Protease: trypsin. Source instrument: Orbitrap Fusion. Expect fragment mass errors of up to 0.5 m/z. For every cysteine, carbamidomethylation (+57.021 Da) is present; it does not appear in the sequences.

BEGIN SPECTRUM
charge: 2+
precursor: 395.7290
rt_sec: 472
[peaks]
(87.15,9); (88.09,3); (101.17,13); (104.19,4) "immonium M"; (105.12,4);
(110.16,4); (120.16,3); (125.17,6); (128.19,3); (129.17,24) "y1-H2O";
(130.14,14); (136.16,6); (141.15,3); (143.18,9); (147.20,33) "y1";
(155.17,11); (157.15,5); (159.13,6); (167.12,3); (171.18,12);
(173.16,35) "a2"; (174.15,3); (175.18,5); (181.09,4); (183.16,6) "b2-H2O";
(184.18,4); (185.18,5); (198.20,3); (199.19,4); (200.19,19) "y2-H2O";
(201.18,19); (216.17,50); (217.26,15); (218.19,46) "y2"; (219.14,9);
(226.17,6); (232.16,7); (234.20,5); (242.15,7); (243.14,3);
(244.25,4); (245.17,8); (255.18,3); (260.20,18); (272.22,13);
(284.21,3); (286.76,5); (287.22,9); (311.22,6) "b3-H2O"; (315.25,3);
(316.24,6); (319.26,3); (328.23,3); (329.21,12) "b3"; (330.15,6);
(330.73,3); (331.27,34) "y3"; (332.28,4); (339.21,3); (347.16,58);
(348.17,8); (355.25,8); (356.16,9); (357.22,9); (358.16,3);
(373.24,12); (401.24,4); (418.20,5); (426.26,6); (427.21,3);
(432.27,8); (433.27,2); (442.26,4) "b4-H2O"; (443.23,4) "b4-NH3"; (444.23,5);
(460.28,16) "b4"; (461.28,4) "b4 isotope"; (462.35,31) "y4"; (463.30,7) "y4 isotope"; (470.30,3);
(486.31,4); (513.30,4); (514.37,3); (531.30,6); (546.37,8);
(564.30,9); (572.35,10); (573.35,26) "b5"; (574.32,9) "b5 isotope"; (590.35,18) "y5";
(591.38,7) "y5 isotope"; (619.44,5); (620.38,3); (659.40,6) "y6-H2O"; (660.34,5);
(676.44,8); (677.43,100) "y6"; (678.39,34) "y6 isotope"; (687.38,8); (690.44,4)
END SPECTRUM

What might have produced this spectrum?
LSQMIAK (0.99)

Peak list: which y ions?
y1, y2, y3, y4, y5 and y6.